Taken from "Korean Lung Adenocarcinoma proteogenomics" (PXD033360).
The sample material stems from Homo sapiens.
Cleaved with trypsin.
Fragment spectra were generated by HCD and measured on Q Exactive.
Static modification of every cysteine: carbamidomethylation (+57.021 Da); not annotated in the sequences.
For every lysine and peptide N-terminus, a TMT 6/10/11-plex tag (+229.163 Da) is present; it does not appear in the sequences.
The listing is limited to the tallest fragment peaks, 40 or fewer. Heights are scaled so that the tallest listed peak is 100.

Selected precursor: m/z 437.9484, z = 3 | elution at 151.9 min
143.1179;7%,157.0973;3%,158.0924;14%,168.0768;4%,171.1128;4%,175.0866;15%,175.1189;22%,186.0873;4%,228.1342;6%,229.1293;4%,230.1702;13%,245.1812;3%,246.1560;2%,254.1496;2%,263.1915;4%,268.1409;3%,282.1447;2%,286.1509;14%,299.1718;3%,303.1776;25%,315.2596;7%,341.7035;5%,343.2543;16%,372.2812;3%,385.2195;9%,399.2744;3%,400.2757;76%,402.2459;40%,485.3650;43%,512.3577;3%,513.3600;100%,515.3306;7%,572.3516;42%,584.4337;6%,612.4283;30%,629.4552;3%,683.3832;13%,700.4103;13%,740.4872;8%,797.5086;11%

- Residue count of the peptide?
  11 residues in total.

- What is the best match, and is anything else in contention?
  LGIVQGIVGAR 0.99

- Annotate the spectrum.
  143.1179 -> internal GI-CO; 157.0973 -> internal VG; 158.0924 -> y1-NH3; 171.1128 -> internal GI; 175.1189 -> y1; 186.0873 -> internal QG; 228.1342 -> internal VQ; 229.1293 -> y2-NH3; 230.1702 -> intact tag; 246.1560 -> y2; 286.1509 -> y3-NH3; 299.1718 -> internal QGI; 303.1776 -> y3; 315.2596 -> a1; 343.2543 -> b1; 372.2812 -> a2; 385.2195 -> y4-NH3; 400.2757 -> b2; 402.2459 -> y4; 485.3650 -> a3; 513.3600 -> b3; 515.3306 -> y5; 572.3516 -> y6; 584.4337 -> a4; 612.4283 -> b4; 683.3832 -> y7-NH3; 700.4103 -> y7; 740.4872 -> b5; 797.5086 -> b6

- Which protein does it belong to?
  Laminin subunit beta-2 (LAMB2, P55268), residues 1238 to 1248.